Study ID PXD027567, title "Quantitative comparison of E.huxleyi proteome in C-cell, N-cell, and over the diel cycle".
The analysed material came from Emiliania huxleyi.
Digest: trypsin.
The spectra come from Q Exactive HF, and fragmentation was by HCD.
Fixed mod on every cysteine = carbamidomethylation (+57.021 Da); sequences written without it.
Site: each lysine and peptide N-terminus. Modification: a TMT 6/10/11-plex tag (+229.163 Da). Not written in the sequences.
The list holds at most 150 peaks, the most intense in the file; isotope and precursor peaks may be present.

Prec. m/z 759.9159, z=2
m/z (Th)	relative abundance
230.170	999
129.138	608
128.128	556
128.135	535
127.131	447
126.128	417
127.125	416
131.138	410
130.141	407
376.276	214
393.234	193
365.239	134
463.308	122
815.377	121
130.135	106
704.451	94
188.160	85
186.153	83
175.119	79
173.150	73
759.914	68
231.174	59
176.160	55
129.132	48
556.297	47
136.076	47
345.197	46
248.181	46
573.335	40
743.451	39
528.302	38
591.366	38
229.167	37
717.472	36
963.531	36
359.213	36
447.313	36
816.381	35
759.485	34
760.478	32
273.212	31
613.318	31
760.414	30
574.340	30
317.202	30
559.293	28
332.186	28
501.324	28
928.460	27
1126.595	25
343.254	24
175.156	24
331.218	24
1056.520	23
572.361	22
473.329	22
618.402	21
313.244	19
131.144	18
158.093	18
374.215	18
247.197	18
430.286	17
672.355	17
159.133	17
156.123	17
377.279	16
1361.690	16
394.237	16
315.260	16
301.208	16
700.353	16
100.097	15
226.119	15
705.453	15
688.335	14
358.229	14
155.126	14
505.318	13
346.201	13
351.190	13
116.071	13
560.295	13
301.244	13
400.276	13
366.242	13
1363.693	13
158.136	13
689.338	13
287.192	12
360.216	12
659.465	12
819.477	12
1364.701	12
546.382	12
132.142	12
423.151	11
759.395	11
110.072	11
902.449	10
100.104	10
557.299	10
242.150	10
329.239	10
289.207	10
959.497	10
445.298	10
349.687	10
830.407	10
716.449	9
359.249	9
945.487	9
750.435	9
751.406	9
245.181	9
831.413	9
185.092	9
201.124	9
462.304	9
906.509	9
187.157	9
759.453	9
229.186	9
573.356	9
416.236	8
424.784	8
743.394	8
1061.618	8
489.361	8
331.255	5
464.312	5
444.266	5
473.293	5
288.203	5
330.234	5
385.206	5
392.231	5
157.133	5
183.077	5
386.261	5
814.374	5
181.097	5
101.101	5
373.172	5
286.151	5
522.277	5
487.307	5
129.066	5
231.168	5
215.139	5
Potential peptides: {"YYGSDLQSK": "99%"}
PTMs: only the fixed ones
Explained intensity: 78%
Bonds covered: 8 of 8
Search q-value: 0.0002
Neutral mass: 1517.817 Da
Order taken from the database: none
What each peak is:
| m/z | ion |
|---|---|
| 376.276 | y1 |
| 463.308 | y2 |
| 591.366 | y3 |
| 704.451 | y4 |
| 819.477 | y5 |
| 906.509 | y6 |
| 963.531 | y7 |
| 1126.595 | y8 |
| 393.234 | b1 |
| 556.297 | b2 |
| 613.318 | b3 |
| 700.353 | b4 |
| 815.377 | b5 |
| 928.460 | b6 |
| 1056.520 | b7 |
| 359.249 | y1-NH3 |
| 445.298 | y2-H2O |
| 573.356 | y3-H2O |
| 365.239 | a1 |
| 528.302 | a2 |
| 672.355 | a4 |
| 751.406 | precursor-NH3++ |
| 759.914 | precursor++ |
| 373.172 | int. GSDL |
| 423.151 | int. YGSD |
| 136.076 | imm Y |
| 230.170 | whole tag |
| 126.128 | reporter |
| 127.125 | reporter |
| 127.131 | reporter |
| 128.128 | reporter |
| 128.135 | reporter |
| 129.132 | reporter |
| 129.138 | reporter |
| 130.135 | reporter |
| 130.141 | reporter |
| 131.138 | reporter |
| 131.144 | reporter |
| 132.142 | reporter 13C |
| 231.174 | whole tag 13C |
| 366.242 | a1 13C |
| 377.279 | y1 13C |
| 394.237 | b1 13C |
| 464.312 | y2 13C |
| 557.299 | b2 13C |
| 705.453 | y4 13C |
| 760.414 | precursor++ 13C |
| 816.381 | b5 13C |